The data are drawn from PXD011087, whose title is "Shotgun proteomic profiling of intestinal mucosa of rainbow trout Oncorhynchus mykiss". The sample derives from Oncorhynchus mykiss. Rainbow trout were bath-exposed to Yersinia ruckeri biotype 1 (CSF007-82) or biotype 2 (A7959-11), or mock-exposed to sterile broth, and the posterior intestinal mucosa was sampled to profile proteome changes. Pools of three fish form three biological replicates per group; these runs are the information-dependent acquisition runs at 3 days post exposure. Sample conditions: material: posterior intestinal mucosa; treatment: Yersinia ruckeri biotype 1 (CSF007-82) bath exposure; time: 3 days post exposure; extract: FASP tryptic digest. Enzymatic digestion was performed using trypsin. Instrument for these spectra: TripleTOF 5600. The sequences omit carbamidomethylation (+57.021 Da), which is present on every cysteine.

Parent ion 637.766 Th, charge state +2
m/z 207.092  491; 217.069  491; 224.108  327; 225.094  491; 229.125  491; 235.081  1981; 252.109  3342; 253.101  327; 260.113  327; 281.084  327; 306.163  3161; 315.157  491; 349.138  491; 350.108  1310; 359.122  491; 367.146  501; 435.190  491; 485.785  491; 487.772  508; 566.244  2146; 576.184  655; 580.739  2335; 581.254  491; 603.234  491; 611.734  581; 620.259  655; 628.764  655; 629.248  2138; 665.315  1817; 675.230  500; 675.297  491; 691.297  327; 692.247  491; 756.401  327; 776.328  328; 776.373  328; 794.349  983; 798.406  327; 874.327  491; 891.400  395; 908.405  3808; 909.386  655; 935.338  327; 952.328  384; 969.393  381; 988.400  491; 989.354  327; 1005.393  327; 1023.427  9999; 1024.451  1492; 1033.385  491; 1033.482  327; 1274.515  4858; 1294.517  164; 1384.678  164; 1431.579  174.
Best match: NHDNEVMEMR, probability 0.99
Modifications: none
Formula: C49H79N17O19S2
Monoisotopic mass: 1273.5180 Da
Matched intensity: 61%
Order not shown by the fragments: M7-E8, M9-R10
Assignments: 235.081 (b2-17), 252.109 (b2), 306.163 (y2), 350.108 (b3-17), 359.122 (internal-DNE), 566.244 (y4), 580.739 (y9^2+), 628.764 (p-18^2+), 629.248 (p-17^2+), 665.315 (y5), 776.328 (y6-18), 794.349 (y6), 908.405 (y7), 952.328 (b8-17), 1005.393 (y8-18), 1023.427 (y8)